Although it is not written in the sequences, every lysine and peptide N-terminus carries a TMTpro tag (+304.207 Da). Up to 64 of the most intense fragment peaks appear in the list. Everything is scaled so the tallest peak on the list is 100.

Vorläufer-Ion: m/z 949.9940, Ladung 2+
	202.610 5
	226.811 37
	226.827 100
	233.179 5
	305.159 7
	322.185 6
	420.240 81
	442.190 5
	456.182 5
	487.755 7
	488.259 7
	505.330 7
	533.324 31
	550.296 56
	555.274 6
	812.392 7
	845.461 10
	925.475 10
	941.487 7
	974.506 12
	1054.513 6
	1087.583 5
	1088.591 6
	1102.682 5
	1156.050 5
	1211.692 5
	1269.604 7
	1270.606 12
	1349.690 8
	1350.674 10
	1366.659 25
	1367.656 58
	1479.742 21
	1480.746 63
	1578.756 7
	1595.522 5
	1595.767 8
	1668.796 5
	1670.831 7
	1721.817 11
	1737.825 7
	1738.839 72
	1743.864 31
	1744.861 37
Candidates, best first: {"DLPSQEIFDEVFR": "near certain, 99%"}
PTMs: only the fixed ones | Elemental formula: C80[13C]7H132N18[15N]2O27 | Monoisotopic mass: 1897.9746 Da | Intensity explained: 38% | Bonds covered: 8 of 12 | Protein match: HD-GYP domain-containing protein (Bd1822, Q6MM25) | Protein positions: 271-283 | Measured neutral mass: 1897.973 Da
Labelled peaks: y_2-17 = 305.16, y_2 = 322.19, b_1 = 420.24, internal-PSQE = 442.19, a_2 = 505.33, b_2 = 533.32, y_4 = 550.30, internal-PSQEI = 555.27, y_6 = 812.39, b_5 = 845.46, y_7 = 925.48, b_6 = 974.51, y_8 = 1054.51, b_7 = 1087.58, b_7 iso1 = 1088.59, y_10 = 1269.60, b_9 = 1349.69, y_11 = 1366.66, y_12 = 1479.74

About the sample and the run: Species sampled: Bdellovibrio bacteriovorus HD100. Experimental condition: strain: HD100 and K-12 MG1655; material: cell pellet; genotype: wild type; medium: Ca/HEPES buffer. Proteins were subjected to digestion with trypsin. The data come from Orbitrap Fusion Lumos.